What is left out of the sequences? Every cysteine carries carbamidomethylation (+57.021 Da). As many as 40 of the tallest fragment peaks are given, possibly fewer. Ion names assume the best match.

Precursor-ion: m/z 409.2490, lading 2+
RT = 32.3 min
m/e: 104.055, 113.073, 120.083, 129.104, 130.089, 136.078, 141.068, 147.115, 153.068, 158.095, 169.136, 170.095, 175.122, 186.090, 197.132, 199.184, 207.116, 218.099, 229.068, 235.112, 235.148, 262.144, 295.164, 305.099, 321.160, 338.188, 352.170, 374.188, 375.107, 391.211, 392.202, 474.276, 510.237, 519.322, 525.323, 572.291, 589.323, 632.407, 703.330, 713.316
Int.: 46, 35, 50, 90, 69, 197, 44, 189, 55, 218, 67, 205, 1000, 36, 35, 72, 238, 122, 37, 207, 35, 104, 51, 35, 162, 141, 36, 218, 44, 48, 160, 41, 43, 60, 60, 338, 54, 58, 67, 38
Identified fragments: 147.115 [y1], 519.322 [y5], 632.407 [y6], 186.090 [b2], 130.089 [y1-NH3], 158.095 [a2]
Putative IDs:
#1 NALTTAVK (confidence 90%)
Elemental formula: C35H64N10O12; Mass error: +15.8 ppm; Share of listed intensity explained: 13%; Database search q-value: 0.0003; Residues whose order the peaks leave open: N1-A2, T4-V7

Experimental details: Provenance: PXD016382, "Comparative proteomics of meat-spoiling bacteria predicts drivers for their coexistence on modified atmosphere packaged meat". Sample conditions: material: bacterial cells; medium: meat simulation medium; time: exponential growth phase. Enzyme: trypsin. Measured on Q Exactive HF-X (HCD).